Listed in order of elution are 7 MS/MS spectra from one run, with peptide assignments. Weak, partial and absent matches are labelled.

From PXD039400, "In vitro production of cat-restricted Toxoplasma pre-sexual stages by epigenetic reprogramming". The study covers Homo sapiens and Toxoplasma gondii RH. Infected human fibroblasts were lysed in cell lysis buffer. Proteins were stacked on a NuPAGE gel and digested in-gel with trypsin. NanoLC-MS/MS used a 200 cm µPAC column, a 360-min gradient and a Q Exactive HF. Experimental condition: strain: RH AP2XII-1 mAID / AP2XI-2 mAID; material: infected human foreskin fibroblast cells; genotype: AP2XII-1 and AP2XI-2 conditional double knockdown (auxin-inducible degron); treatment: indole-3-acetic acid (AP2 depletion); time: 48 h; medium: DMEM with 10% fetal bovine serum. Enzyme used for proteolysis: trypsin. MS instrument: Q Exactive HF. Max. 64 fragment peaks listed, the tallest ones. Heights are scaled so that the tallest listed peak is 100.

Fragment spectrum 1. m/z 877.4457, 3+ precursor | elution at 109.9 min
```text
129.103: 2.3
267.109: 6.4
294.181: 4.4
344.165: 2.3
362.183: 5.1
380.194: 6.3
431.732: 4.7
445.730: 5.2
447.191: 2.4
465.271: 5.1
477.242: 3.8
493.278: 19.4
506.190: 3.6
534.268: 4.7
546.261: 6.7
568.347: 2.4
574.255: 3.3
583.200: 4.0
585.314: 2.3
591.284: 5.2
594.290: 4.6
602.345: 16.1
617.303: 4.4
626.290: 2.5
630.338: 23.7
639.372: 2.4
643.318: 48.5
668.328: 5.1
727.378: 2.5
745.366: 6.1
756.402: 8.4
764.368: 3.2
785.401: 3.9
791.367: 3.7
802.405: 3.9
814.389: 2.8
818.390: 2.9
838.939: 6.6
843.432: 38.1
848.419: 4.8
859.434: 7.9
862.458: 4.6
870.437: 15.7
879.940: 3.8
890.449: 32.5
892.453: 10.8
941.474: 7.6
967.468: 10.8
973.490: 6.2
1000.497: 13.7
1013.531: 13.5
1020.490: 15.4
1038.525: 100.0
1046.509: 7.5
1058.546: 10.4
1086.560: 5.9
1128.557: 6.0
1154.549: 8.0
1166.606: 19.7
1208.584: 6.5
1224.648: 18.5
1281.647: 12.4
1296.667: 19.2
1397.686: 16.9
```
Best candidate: HELLHPYPVM(ox)TEKPGEYVAQFK with an M+1 precursor [confident]
Source protein: Proliferation-associated protein 2G4, putative (BN1205_109470, B9QP72) | Position in protein: 378-399 | Protein's organism: Toxoplasma gondii | Neutral mass: 2629.315 Da (M+1 peak)
Peak assignments:
294.18 y2+
941.47 y8+
1038.53 y9+
1166.61 y10+
870.44 y15++
1000.50 y17++
267.11 b2+
380.19 b3+
493.28 b4+
630.34 b5+
727.38 b6+
890.45 b7+
445.73 b7++
1086.56 b9+
617.30 b10++
129.10 y1-H2O+
362.18 b3-H2O+
602.35 a5+
862.46 a7+
344.17 int. PVM(ox)
447.19 int. PGEY
574.26 int. PVM(ox)TE

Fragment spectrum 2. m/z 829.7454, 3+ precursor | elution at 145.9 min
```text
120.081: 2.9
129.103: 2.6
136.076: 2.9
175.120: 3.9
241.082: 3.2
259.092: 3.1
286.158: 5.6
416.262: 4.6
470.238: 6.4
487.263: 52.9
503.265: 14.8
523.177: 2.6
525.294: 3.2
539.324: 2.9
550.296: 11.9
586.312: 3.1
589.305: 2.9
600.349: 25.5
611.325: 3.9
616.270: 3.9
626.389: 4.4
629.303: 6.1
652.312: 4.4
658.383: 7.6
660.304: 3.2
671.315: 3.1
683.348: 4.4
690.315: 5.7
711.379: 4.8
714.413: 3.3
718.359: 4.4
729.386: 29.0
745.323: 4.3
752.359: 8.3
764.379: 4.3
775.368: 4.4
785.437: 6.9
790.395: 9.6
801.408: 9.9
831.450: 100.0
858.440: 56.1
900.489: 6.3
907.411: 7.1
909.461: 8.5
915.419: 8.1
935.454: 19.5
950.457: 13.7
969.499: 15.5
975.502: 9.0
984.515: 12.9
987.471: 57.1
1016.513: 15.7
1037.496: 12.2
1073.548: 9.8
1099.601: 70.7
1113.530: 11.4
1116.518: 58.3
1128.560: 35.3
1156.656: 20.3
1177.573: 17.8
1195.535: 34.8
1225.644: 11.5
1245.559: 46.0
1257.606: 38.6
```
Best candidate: VKEGVIAAMGGDLEEEEELPQSR with an M+1 precursor [probable]
Source protein: Hsp70-Hsp90 organising protein (BN1205_055940, V4Z8C9) | Position in protein: 183-205 | Protein's organism: Toxoplasma gondii | Neutral mass: 2486.214 Da (M+1 peak)
Peak assignments:
175.12 y1+
487.26 y4+
600.35 y5+
729.39 y6+
858.44 y7+
987.47 y8+
1116.52 y9+
1245.56 y10+
626.39 b6+
1128.56 b12+
470.24 y4-NH3+
711.38 y6-H2O+
671.32 y11-NH3++

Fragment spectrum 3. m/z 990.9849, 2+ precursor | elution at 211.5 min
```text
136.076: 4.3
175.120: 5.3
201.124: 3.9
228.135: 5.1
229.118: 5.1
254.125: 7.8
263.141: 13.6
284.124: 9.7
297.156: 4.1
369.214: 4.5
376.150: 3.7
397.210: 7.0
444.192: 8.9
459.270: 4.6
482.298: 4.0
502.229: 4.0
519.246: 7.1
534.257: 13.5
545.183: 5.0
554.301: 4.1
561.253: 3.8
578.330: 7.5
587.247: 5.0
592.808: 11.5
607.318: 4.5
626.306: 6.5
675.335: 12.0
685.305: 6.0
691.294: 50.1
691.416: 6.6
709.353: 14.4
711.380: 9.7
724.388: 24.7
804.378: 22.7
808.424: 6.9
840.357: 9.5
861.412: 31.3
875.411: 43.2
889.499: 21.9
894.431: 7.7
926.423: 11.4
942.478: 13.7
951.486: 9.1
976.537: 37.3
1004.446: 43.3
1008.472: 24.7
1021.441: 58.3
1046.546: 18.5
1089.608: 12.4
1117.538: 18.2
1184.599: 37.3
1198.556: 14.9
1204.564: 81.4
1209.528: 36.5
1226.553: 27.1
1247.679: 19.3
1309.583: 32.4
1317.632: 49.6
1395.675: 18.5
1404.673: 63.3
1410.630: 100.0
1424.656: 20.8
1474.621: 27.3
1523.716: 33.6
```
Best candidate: NLSM(ox)LSLSLEALGDEQDK with an M+2 precursor [confident]
Neutral mass: 1979.955 Da (M+2 peak)
Peak assignments:
519.25 y4+
691.29 y6+
804.38 y7+
875.41 y8+
1004.45 y9+
1117.54 y10+
1204.56 y11+
1317.63 y12+
1404.67 y13+
228.14 b2+
297.16 b3-H2O+
444.19 b4-H2O+

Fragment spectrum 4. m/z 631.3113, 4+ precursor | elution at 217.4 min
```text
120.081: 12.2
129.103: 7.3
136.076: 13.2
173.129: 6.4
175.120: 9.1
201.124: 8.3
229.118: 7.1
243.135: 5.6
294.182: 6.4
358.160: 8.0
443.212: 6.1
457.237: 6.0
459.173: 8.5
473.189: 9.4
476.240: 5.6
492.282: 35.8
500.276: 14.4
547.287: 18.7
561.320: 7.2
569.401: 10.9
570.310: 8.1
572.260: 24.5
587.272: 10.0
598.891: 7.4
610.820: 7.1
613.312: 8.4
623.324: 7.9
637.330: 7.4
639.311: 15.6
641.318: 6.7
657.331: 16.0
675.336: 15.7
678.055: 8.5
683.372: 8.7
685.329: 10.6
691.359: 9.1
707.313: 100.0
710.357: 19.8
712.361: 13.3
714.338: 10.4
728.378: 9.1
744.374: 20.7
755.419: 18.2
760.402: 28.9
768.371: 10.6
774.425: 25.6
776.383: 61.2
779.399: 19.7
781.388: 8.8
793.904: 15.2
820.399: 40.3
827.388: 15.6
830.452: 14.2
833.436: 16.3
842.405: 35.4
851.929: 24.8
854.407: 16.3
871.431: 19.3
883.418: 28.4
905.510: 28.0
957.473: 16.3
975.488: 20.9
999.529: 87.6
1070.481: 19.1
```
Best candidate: IDVDELADVAEREEINAM(ox)PTFK with an M+1 precursor [probable]
Source protein: Thioredoxin (BN1205_013920, A0A0F7UN03) | Position in protein: 58-79 | Protein's organism: Toxoplasma gondii | Neutral mass: 2521.216 Da (M+1 peak)
Peak assignments:
294.18 y2+
492.28 y4+
639.31 y5+
710.36 y6+
776.38 y13++
883.42 y15++
975.49 y17++
229.12 b2+
443.21 b4+
572.26 b5+
685.33 b6+
129.10 y1-H2O+
760.40 y7-CH4SO+
744.37 y13-CH4SO++
201.12 a2+
358.16 int. DEL
459.17 int. DVDE
120.08 imm(F)

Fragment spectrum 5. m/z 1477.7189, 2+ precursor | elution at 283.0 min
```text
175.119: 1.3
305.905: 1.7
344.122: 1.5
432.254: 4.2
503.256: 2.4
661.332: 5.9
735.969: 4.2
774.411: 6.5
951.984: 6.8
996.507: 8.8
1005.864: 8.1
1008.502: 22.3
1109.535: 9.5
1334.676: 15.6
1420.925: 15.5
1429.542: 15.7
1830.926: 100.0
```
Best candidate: FLGQGSAYYAPAASAVAM(ox)ATSFLNDEKR with an M+2 precursor [possible]
Neutral mass: 2953.423 Da (M+2 peak)
Peak assignments:
175.12 y1+
432.25 y3+
774.41 y6+
1008.50 y8+
503.26 b5+
661.33 b7+
1830.93 y18-CH4SO+

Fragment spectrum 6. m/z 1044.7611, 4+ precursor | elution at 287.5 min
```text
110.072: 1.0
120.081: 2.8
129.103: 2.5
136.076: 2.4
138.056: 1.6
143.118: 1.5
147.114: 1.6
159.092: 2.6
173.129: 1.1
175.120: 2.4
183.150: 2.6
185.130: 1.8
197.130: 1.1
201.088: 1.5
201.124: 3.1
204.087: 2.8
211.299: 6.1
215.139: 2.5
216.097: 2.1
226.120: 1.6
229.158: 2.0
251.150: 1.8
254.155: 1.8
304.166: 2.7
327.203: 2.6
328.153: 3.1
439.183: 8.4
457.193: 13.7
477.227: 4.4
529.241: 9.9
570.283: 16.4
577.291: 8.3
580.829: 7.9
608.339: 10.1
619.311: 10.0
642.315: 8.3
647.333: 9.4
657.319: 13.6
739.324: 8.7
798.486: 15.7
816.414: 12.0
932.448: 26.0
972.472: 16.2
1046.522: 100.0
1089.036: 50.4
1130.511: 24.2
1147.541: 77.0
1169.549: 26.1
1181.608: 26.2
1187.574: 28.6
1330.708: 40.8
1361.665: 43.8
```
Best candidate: EAAWAISNAASGGSNAQVEALVEC(cam)GC(cam)IKPLC(cam)SLLAVQDSK with an M+1 precursor [unlikely] or EAAWAISN(deam)AASGGSNAQVEALVEC(cam)GC(cam)IKPLC(cam)SLLAVQDSK [unlikely] or EAAWAISNAASGGSN(deam)AQVEALVEC(cam)GC(cam)IKPLC(cam)SLLAVQDSK [unlikely]
Deamidation and a 13C precursor both add about 1 Da.
Neutral mass: 4175.015 Da (M+1 peak)
Peak assignments, taking the likeliest candidate:
147.11 y1+
477.23 y4+
647.33 y6+
1330.71 y12+
1089.04 y19++
201.09 b2+
529.24 b5+
642.32 b6+
129.10 y1-H2O+
159.09 imm(W)

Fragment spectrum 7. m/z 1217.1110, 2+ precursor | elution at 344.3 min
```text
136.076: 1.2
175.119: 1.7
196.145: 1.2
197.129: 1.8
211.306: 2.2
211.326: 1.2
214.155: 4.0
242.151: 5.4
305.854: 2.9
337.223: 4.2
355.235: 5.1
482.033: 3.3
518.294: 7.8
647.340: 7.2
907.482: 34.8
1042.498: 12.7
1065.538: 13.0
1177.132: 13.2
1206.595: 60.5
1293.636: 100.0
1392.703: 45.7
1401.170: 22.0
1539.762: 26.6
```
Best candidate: QILYGTTDFVSPSDFLEELTR with an M+2 precursor [confident]
Source protein: Sec1 family protein (TGRH88_024470, A0A7J6KAB0) | Position in protein: 852-872 | Protein's organism: Toxoplasma gondii | Neutral mass: 2432.207 Da (M+2 peak)
Peak assignments:
175.12 y1+
647.34 y5+
907.48 y7+
1206.60 y10+
1293.64 y11+
1392.70 y12+
1539.76 y13+
242.15 b2+
355.24 b3+
518.29 b4+
337.22 b3-H2O+
214.16 a2+
136.08 imm(Y)